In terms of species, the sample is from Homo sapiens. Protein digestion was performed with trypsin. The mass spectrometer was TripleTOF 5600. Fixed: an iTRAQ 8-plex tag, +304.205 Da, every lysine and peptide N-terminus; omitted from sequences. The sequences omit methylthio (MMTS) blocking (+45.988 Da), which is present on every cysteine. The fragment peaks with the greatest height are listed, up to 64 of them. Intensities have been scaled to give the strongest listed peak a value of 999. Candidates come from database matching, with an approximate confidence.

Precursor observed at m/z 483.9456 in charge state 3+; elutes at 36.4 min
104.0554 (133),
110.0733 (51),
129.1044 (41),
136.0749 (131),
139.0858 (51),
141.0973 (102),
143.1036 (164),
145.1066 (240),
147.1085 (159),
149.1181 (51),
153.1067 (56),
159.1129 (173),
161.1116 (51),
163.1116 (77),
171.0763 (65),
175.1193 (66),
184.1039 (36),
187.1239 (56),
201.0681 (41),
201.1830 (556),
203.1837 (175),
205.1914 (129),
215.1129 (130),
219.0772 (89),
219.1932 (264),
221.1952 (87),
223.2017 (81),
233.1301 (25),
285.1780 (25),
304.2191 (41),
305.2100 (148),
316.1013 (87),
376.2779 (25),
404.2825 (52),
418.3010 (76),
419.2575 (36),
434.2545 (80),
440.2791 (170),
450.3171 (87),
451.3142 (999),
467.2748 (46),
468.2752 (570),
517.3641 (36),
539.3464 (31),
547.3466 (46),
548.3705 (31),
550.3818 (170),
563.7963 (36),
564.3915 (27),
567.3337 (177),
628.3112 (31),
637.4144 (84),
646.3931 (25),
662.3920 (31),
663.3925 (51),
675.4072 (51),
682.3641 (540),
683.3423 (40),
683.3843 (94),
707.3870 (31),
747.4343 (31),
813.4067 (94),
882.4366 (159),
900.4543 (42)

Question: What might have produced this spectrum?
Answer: YVDMSVK
Match confidence: very strong

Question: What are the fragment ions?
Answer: {"y1": 451.3142, "y2": 550.3818, "y3": 637.4144, "b1": 468.2752, "b2": 567.3337, "b3": 682.3641, "b4": 813.4067, "b5-H2O": 882.4366, "a1": 440.2791, "a2": 539.3464, "internal MS-H2O": 201.0681, "internal MS": 219.0772, "Imm-Y": 136.0749, "cleaved tag": 305.2100}